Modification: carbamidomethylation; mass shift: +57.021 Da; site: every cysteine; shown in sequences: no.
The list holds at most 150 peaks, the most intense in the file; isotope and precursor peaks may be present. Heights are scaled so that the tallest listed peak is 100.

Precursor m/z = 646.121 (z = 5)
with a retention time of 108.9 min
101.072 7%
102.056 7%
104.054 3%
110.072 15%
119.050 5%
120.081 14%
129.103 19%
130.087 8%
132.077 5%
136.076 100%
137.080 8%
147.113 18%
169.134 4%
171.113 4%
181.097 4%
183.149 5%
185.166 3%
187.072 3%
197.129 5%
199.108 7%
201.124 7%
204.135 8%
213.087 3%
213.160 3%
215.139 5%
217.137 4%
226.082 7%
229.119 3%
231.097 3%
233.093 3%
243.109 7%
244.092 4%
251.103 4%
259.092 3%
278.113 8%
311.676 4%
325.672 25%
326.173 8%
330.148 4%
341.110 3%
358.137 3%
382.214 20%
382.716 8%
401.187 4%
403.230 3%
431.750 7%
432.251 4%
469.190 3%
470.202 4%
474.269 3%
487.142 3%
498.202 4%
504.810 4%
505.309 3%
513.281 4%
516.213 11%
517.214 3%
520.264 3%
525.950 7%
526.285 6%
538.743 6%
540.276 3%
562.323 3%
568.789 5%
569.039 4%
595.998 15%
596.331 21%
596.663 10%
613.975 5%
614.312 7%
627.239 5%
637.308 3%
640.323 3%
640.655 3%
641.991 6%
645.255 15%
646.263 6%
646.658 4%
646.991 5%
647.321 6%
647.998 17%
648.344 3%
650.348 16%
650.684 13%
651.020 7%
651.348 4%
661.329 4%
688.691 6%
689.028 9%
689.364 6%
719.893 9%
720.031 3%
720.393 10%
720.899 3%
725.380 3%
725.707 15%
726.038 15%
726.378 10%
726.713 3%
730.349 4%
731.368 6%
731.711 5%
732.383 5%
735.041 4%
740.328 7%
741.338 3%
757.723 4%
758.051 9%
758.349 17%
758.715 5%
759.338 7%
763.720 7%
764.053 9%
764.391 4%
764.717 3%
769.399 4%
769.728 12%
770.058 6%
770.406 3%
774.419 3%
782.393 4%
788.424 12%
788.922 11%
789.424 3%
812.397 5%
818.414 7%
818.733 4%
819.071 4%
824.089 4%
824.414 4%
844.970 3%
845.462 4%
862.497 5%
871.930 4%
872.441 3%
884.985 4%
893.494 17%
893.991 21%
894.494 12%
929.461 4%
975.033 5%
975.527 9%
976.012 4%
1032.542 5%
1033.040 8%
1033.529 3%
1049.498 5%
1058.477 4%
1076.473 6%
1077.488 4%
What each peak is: 147.113 y_1, 204.135 y_2, 403.230 y_4, 474.269 y_5, 504.810 y_9^2, 562.323 y_10^2, 719.893 y_13^2, 788.424 y_14^2, 525.950 y_14^3, 844.970 y_15^2, 893.494 y_16^2, 595.998 y_16^3, 975.033 y_17^2, 650.348 y_17^3, 1032.542 y_18^2, 688.691 y_18^3, 731.368 y_19^3, 769.399 y_20^3, 199.108 b_2, 330.148 b_3, 401.187 b_4, 516.213 b_5, 758.349 b_7, 129.103 y_1-H2O, 130.087 y_1-NH3, 884.985 y_16-NH3^2, 181.097 b_2-H2O, 498.202 b_5-H2O, 627.239 b_6-H2O, 740.328 b_7-H2O, 171.113 a_2, 730.349 a_7, 187.072 int AD, 201.124 int VE-CO, 229.119 int VE, 243.109 int NQ, 244.092 int QD, 278.113 int YN, 358.137 int NQD, 101.072 Q immonium, 102.056 E immonium, 104.054 M immonium, 110.072 H immonium, 136.076 Y immonium, 137.080 Y immonium M+1, 505.309 y_9^2 M+1, 517.214 b_5 M+1, 526.285 y_14^3 M+1, 596.331 y_16^3 M+1, 596.663 y_16^3 M+2, 650.684 y_17^3 M+1, 651.020 y_17^3 M+2, 651.348 y_17^3 M+3, 689.028 y_18^3 M+1, 689.364 y_18^3 M+2, 720.393 y_13^2 M+1, 720.899 y_13^2 M+2, 741.338 b_7-H2O M+1, 769.728 y_20^3 M+1, 770.058 y_20^3 M+2, 788.922 y_14^2 M+1, 789.424 y_14^2 M+2, 893.991 y_16^2 M+1, 894.494 y_16^2 M+2, 975.527 y_17^2 M+1, 1033.040 y_18^2 M+1
Likeliest peptide: PTMADELYNQDYPIHSVEDRHKLAAQGK
How sure: 99%
PTMs: none; Monoisotopic mass: 3225.5513 Da; Share of listed intensity explained: 56%; Bonds covered: 19 of 27; Protein match: Glycine amidinotransferase, mitochondrial (GATM, P50440); Protein positions: 216-243; Protein's organism: Homo sapiens; Measured neutral mass: 3225.569 Da

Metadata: This one is from Homo sapiens. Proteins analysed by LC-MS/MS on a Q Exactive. Conditions of this sample: method: Q Exactive, LC-MS/MS. Peptides were produced with trypsin as the protease. For these spectra the fragmentation method was HCD.